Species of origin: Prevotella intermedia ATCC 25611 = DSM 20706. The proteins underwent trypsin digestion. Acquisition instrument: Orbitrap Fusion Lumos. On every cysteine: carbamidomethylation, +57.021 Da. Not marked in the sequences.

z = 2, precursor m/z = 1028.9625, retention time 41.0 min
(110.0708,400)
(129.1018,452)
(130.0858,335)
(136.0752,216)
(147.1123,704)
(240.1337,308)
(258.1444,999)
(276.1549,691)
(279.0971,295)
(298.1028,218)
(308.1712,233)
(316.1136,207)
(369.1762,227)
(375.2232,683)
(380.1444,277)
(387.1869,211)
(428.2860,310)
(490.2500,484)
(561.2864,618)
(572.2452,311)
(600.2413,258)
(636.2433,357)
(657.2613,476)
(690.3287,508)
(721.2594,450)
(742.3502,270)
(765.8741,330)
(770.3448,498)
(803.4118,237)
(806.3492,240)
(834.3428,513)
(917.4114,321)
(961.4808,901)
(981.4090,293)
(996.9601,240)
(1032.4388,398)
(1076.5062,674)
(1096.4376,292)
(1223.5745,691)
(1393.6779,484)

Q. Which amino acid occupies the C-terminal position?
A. The residue is lysine (K).

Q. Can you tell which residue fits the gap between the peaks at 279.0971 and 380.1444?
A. The gap equals 101.0473 and corresponds to threonine (T), which has a residue mass of 101.0477.

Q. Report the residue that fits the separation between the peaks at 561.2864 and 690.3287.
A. Spacing 129.0423 -> glutamate (E), residue mass 129.0426.

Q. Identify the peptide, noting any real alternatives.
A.
- YDTM[+15.9949]HGIFN[+0.9840]GTIEADVEK - secure, 99%

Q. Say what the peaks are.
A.
  110.0708 imm H
  129.1018 y1-H2O
  130.0858 y1-NH3
  136.0752 imm Y
  147.1123 y1
  258.1444 y2-H2O
  276.1549 y2
  279.0971 b2
  298.1028 internal EAD-H2O
  308.1712 internal HGI
  316.1136 internal EAD
  375.2232 y3
  380.1444 b3
  387.1869 internal N[+0.9840]GTI
  490.2500 y4
  561.2864 y5
  600.2413 b5-CH4SO
  657.2613 b6-CH4SO
  690.3287 y6
  721.2594 b6
  765.8741 y14²⁺
  770.3448 b7-CH4SO
  803.4118 y7
  806.3492 a7
  834.3428 b7
  917.4114 b8-CH4SO
  961.4808 y9
  981.4090 b8
  996.9601 prec-CH4SO²⁺
  1032.4388 b9-CH4SO
  1076.5062 y10
  1096.4376 b9
  1223.5745 y11
  1393.6779 y13

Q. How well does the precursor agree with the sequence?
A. Compared with the calculated m/z (1028.9620), the error amounts to +0.4 ppm.

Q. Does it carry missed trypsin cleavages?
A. It has none.